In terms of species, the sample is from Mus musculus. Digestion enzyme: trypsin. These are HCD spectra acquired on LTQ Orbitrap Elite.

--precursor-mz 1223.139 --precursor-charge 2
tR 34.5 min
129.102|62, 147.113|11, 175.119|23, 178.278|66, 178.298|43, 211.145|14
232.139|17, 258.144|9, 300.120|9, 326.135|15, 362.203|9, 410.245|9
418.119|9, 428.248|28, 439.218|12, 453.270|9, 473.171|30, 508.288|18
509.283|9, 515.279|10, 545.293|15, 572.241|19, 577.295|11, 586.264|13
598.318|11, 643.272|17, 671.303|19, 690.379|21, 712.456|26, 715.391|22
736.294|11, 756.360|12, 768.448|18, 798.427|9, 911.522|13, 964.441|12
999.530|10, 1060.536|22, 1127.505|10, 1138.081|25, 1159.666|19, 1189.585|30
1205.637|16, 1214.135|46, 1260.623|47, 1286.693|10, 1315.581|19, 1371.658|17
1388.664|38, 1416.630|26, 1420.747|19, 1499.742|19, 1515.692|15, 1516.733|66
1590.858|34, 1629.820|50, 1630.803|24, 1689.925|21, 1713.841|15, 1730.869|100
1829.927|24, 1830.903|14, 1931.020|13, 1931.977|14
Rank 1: AVKESTVTLQQAEYEFLSFVR
Confidence: 0.99
Monoisotopic mass: 2444.2587 Da
Bond coverage: 14 of 20
Protein match: Oligoribonuclease, mitochondrial (Rexo2, Q9D8S4)
Labelled peaks: [(175.119, "y1"), (508.288, "y4"), (768.448, "y6"), (1060.536, "y8"), (1189.585, "y9"), (1260.623, "y10"), (1388.664, "y11"), (1516.733, "y12"), (1629.820, "y13"), (1730.869, "y14"), (1829.927, "y15"), (1931.020, "y16"), (1138.081, "y19++"), (428.248, "b4"), (515.279, "b5"), (715.391, "b7"), (1371.658, "y11-NH3"), (1499.742, "y12-NH3"), (1713.841, "y14-NH3"), (410.245, "b4-H2O"), (598.318, "b6-H2O"), (798.427, "b8-H2O"), (911.522, "b9-H2O"), (1214.135, "precursor-H2O++"), (258.144, "KE internal")]
Looks chimeric with: ALPDMEVVGLNFSSATTPELLLK/2 at m/z 1223.15, with y1 147.113, y6 712.456, b7 756.360, y15 1590.858, y16 1689.925